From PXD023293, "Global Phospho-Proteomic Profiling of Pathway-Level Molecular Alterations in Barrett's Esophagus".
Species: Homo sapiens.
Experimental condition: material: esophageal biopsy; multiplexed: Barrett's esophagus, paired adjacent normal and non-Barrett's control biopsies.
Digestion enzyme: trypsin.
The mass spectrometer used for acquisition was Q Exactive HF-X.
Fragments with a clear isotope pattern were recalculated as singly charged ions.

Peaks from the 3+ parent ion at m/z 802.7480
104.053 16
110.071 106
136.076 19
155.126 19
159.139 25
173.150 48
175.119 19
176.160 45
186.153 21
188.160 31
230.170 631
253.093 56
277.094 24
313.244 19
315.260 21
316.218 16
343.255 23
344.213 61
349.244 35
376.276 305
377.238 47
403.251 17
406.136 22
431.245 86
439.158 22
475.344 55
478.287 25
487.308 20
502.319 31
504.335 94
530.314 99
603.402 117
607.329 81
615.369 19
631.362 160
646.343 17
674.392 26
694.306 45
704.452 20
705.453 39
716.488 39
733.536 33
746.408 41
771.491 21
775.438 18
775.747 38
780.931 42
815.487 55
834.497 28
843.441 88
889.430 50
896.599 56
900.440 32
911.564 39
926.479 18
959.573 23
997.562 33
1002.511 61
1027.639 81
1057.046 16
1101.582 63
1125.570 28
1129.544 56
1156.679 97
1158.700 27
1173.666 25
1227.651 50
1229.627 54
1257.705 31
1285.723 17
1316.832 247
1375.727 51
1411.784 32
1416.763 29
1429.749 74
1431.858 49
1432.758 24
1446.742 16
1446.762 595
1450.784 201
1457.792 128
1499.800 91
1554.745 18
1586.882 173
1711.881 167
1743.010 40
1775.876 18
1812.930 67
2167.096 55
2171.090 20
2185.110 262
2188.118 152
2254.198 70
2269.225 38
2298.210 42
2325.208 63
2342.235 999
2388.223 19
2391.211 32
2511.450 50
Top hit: (+229.16)-NSVTPDM(+15.99)MEEMYK(+229.16)K(+229.16)
P(correct): 55%
Other candidates: (+229.16)-NSVTPDMM(+15.99)EEMYK(+229.16)K(+229.16) [40%]
Too few site-determining ions to place the modification firmly.
Species: Homo sapiens
What each peak is for the leading candidate:
- 104.053: imm(M)
- 136.076: imm(Y)
- 230.170: whole tag
- 316.218: a(1)
- 344.213: b(1)
- 376.276: y(1)
- 403.251: a(2)
- 431.245: b(2)
- 502.319: a(3)
- 530.314: b(3)
- 631.362: b(4)
- 733.536: y(2)
- 843.441: b(6)
- 896.599: y(3)
- 926.479: b(7)-CH4SO
- 1027.639: y(4)
- 1156.679: y(5)
- 1285.723: y(6)
- 1416.763: y(7)
- 1499.800: y(8)-CH4SO
- 1711.881: y(10)-CH4SO
- 1775.876: y(10)
- 1812.930: y(11)-CH4SO